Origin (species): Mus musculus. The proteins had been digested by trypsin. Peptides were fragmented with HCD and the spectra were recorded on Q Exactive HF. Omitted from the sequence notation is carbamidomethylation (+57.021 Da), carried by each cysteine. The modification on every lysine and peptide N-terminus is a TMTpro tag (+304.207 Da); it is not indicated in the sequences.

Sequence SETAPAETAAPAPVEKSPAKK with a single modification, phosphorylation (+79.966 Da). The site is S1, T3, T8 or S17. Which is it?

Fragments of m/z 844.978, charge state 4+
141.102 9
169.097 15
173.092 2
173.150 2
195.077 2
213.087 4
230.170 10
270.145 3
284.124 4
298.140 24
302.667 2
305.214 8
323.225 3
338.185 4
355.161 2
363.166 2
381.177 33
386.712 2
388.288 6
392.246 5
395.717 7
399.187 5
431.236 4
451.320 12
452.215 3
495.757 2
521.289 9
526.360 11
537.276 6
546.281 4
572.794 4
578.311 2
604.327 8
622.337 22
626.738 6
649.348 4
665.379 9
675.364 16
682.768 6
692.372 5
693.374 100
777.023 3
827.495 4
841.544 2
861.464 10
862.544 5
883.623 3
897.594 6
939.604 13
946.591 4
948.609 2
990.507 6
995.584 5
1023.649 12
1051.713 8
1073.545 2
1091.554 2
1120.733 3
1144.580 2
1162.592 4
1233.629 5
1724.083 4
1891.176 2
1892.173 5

S17 carries the modification: SETAPAETAAPAPVEKS[+79.9663]PAKK. The fragment evidence, b8 at 1091.554, b9 at 1162.592 and b10 at 1233.629, agrees with S17 but not with T8. The observation of b3 at 622.337, b4 at 693.374 and b6 at 861.464 is consistent with S17 and inconsistent with T3. S17 accounts for b3 at 622.337, b4 at 693.374 and b6 at 861.464, which S1 cannot do.

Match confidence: firm
Assigned peaks:
y1 451.320
y2 883.623
y4 1051.713
y4++ 526.360
b1 392.246
b2 521.289
b3 622.337
b4 693.374
b6 861.464
b7 990.507
b8 1091.554
b9 1162.592
b10 1233.629
y5-H3PO4 1120.733
y6-H3PO4++ 777.023
y7-H3PO4++ 841.544
y9-H3PO4++ 939.604
y11-H3PO4++ 1023.649
b3-H2O 604.327
b4-H2O 675.364
b8-H2O 1073.545
b9-H2O 1144.580
a4 665.379
int. AP-CO 141.102
int. AP 169.097
int. TA 173.092
int. TAP 270.145
int. PAE 298.140
int. ETAP 399.187
cleaved tag 305.214